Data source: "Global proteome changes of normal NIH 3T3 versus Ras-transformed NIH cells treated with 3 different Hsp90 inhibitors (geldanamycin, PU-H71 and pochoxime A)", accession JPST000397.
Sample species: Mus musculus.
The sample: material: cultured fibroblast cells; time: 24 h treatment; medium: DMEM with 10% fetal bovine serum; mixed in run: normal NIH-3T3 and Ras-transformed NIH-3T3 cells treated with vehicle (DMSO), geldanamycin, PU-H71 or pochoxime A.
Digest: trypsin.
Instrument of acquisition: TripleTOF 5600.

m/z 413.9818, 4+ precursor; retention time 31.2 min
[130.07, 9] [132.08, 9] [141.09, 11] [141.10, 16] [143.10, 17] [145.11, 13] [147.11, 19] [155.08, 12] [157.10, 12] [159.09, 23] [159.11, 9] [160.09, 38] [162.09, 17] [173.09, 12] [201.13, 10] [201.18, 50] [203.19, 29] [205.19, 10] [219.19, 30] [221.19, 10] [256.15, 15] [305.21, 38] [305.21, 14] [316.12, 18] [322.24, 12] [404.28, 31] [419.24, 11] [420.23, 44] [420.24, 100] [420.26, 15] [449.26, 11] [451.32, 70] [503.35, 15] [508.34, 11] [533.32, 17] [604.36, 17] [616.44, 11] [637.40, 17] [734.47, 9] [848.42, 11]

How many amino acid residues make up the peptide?
It contains 9 residues.

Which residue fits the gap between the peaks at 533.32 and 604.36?
That is a gap of 71.04, so it matches alanine (A) (residue mass 71.04).

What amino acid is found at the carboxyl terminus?
Residue: lysine (K).

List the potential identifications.
[iTRAQ8plex]-DLAEDAPWK[iTRAQ8plex] (0.99)

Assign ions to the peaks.
| m/z | ion |
|---|---|
| 451.32 | y(1) |
| 637.40 | y(2) |
| 420.24 | b(1) |
| 533.32 | b(2) |
| 604.36 | b(3) |
| 848.42 | b(5) |
| 316.12 | AED internal |
| 159.09 | Imm-W |
| 305.21 | intact tag |